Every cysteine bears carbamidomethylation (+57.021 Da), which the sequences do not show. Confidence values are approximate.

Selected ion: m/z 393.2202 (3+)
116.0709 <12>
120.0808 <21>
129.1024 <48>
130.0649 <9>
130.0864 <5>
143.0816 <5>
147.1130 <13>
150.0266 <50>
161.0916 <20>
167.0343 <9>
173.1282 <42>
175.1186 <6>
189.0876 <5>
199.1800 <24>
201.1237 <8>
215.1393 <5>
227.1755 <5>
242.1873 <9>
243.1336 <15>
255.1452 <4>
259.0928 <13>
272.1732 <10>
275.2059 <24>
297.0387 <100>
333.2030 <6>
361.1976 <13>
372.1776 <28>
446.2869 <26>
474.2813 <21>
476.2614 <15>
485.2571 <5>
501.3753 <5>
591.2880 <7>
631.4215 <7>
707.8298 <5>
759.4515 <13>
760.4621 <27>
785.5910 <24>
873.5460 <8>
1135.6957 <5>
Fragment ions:
m/z 175.12: y(1) +R
m/z 272.17: y(2) +P
m/z 476.26: y(4) +GF
m/z 591.29: y(5) +D
m/z 361.20: b(3) +RGF
m/z 474.28: b(4) +L
m/z 255.15: y(2)-NH3
m/z 333.20: a(3)
m/z 446.29: a(4)
m/z 120.08: imm. F
Assignment: RGFLLDGFPR [99%]
Modifications: none
Molecular formula: C55H84N16O13
Monoisotopic mass: 1176.6404 Da
Matched intensity: 19%
Backbone bonds with an ion: 6 of 9
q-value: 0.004
Protein's organism: Apis mellifera
Observed mass: 1176.639 Da

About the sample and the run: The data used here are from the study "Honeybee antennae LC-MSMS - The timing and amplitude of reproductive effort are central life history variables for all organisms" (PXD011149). Organism: Apis mellifera. The protease here was trypsin. Run on Q Exactive.